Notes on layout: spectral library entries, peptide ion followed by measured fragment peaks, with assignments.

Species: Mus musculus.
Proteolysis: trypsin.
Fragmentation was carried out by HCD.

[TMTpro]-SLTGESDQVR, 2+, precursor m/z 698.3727
121.9277 : 9
122.4683 : 8
123.9459 : 9
158.0924 : 12 (y1-NH3)
175.1185 : 43 (y1)
184.7793 : 8
221.6943 : 8
230.1696 : 12
305.2126 : 9 (cleaved tag)
340.7627 : 8
392.2462 : 22 (b1)
402.2452 : 66 (y3)
446.1186 : 8
485.6758 : 9
505.3301 : 14 (b2)
604.3050 : 24 (y5)
606.3761 : 24 (b3)
668.3714 : 24
677.8325 : 9
689.3694 : 11 (precursor-H2O^2)
792.4398 : 25 (b5)
879.4723 : 11 (b6)
891.4164 : 13 (y8)
959.9916 : 10
994.4991 : 37 (b7)
1022.5768 : 10
1091.5392 : 9
1122.5546 : 17 (b8)
1166.5764 : 13
1221.6201 : 14 (b9)
1233.6028 : 24
1234.6064 : 74
1235.4945 : 11
1235.6056 : 100
1238.6176 : 52
1240.6204 : 74
Confidence in the match: 0.99

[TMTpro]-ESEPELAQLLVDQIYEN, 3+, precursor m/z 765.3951
136.0755 : 44 (imm. Y)
157.1335 : 2 (int. LA-CO)
181.0608 : 4
185.1284 : 4 (int. LA)
185.1647 : 3 (int. LV-CO)
199.0712 : 3
199.1076 : 5 (int. EP-CO)
199.1804 : 2 (int. LL-CO)
200.1028 : 9 (int. AQ)
209.0555 : 4
213.1596 : 5 (int. LV)
214.1549 : 6 (int. QL-CO)
215.1026 : 3 (int. VD)
226.0820 : 6
227.0660 : 22
227.1024 : 17 (int. EP)
227.1750 : 5 (int. LL)
242.1497 : 6 (int. QL)
244.0926 : 46 (y2-H2O)
249.1598 : 4 (int. IY-CO)
262.1033 : 9 (y2)
265.1181 : 13 (int. YE-CO)
277.1544 : 3 (int. IY)
293.1131 : 21 (int. YE)
313.1869 : 9 (int. LAQ)
328.1865 : 3 (int. LVD)
340.1864 : 6 (int. PEL)
343.1609 : 11 (int. VDQ)
355.2334 : 3 (int. QLL)
357.1764 : 10 (int. DQI)
374.1958 : 4
407.1560 : 3 (y3-H2O)
411.2226 : 4 (int. PELA)
425.1662 : 8 (y3)
434.2570 : 7 (b1)
438.7170 : 11
456.2452 : 9 (int. LVDQ)
495.2593 : 39
520.2408 : 3 (y4-H2O)
521.2903 : 5 (b2)
521.7719 : 3
530.7777 : 52
539.2829 : 9 (int. PELAQ)
569.3292 : 7
594.8065 : 15
622.3360 : 4 (a3)
632.3203 : 5 (b3-H2O)
649.3289 : 3
650.3311 : 73 (b3)
651.3478 : 47
707.8907 : 9
757.9245 : 3
848.4309 : 4 (a5)
858.4158 : 6 (b5-H2O)
875.4230 : 3
876.4264 : 100 (b5)
935.5102 : 3
936.0098 : 5
961.5165 : 3 (a6)
989.5099 : 27 (b6)
1060.5472 : 29 (b7)
1188.6055 : 18 (b8)
1301.6923 : 10 (b9)
1414.7762 : 5 (b10)
Confidence in the match: 0.99

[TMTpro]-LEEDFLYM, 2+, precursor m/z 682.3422
120.0807 : 50 (imm. F)
121.0337 : 3
125.3706 : 4
136.0755 : 100 (imm. Y)
150.0580 : 5 (y1)
150.4343 : 4
150.8175 : 4
154.0975 : 9
154.8787 : 4
158.0922 : 5
159.0918 : 7
160.2759 : 4
171.4661 : 4
175.1192 : 12
177.7535 : 4
179.0137 : 4
191.2202 : 4
195.1490 : 6
205.0077 : 4
219.1134 : 5
274.9516 : 4
292.5505 : 3
294.1803 : 5
305.2132 : 6 (cleaved tag)
313.1211 : 24 (y2)
321.2086 : 30
331.1931 : 6
333.2094 : 12
418.2978 : 7 (b1)
451.3198 : 29
519.1221 : 4
547.3427 : 9 (b2)
580.3617 : 9
634.3752 : 6
649.3854 : 5
660.3438 : 5
676.3835 : 6 (b3)
773.3969 : 4 (b4-H2O)
775.4405 : 5
791.4089 : 74 (b4)
910.4848 : 12 (a5)
938.4778 : 76 (b5)
948.9214 : 4
987.1373 : 4
1023.5660 : 10 (a6)
1051.5642 : 37 (b6)
1208.6285 : 5
Confidence in the match: 0.99

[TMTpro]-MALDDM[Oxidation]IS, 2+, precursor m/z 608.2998
136.0756 : 20
173.1284 : 4
175.0712 : 2
182.0447 : 3
199.0711 : 3
201.1232 : 2 (y2-H2O)
203.0661 : 2 (int. DD-CO)
219.1338 : 7 (y2)
229.1182 : 3 (int. LD)
230.1702 : 2
231.0610 : 7 (int. DD)
233.0919 : 2
233.1318 : 3
245.0768 : 2
263.0695 : 10 (int. DM[Oxidation])
296.0874 : 2
305.2142 : 3 (cleaved tag)
310.6917 : 4
314.0980 : 2
344.1448 : 6 (int. LDD)
360.0858 : 6
368.2052 : 4
378.0963 : 10 (int. DDM[Oxidation])
404.2827 : 5
408.2603 : 2 (a1)
415.1821 : 2 (int. ALDD)
425.7187 : 3
436.2549 : 17 (b1)
444.2346 : 2
451.3203 : 5
458.2326 : 2
467.2377 : 2
473.1698 : 2
479.2973 : 2 (a2)
491.1811 : 2 (int. LDDM[Oxidation])
500.7767 : 9
503.3517 : 4
507.2921 : 40 (b2)
508.3416 : 11
509.7820 : 10
552.3677 : 2
567.2944 : 4
576.3005 : 8 (precursor-CH4SO^2)
592.3805 : 3 (a3)
595.3736 : 4
618.3782 : 7
620.3761 : 36 (b3)
637.4031 : 2
692.3892 : 2
710.4002 : 11
735.4027 : 24 (b4)
747.4204 : 11
748.4240 : 13
752.4294 : 3
832.4183 : 3 (b5-H2O)
850.4292 : 100 (b5)
910.4812 : 2
911.4855 : 4
933.4669 : 16 (b6-CH4SO)
979.5182 : 3
980.5079 : 7
997.4636 : 53 (b6)
998.5314 : 3
999.5216 : 4
Confidence in the match: 0.99